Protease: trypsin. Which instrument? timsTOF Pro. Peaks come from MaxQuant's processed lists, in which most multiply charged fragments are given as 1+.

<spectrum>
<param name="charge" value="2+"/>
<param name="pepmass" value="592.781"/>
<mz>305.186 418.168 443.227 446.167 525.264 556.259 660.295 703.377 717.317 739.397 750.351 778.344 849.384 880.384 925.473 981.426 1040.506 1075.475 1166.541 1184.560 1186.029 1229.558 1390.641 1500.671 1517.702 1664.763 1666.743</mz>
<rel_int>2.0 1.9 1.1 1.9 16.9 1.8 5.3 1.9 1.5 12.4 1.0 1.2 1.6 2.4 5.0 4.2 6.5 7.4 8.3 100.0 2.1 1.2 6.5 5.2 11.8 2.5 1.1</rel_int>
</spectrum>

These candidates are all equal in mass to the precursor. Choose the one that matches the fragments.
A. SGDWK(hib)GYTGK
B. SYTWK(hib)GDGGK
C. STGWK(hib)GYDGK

A fits best. Looking at matched b and y ions, we get 10 for A, 1 for B and 1 for C.

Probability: 0.90
Fragment matches: y3 305.19; y5 525.26; y6 739.40; y7 925.47; y8 1040.51; b4 446.17; b5 660.30; b6 717.32; b7 880.38; b8 981.43; a4 418.17; prec 1184.56